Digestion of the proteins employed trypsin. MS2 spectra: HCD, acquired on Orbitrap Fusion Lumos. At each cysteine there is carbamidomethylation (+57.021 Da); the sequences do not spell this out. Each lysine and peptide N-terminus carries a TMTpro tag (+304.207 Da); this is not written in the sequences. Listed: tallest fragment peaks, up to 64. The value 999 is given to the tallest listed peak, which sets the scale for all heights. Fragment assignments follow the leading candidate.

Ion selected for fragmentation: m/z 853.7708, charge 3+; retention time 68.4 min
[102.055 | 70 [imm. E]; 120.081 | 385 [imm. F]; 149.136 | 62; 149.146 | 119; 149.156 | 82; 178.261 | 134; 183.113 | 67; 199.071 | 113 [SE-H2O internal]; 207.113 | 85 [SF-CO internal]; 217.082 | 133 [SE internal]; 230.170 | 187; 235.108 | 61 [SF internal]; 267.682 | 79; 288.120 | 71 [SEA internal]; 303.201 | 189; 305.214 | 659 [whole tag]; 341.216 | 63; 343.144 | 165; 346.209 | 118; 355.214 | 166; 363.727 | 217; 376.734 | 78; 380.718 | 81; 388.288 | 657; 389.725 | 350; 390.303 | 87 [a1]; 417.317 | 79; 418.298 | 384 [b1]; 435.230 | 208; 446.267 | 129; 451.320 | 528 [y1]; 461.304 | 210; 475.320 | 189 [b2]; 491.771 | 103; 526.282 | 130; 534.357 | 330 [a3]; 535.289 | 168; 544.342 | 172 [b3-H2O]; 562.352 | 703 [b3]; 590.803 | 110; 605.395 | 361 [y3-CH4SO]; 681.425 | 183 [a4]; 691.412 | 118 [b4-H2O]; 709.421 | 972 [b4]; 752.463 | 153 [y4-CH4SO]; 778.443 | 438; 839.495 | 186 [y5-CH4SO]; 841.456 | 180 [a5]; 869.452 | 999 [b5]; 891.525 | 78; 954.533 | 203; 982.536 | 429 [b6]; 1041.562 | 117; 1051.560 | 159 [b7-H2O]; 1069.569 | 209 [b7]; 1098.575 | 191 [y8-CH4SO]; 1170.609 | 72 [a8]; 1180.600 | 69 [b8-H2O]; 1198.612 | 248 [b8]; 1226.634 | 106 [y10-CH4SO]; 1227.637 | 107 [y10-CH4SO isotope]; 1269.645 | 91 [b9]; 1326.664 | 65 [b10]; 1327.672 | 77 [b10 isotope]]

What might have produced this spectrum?
LGSFCLSEAGAGSDSFAM(ox)K
Confidence: 90%

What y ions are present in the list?
y1.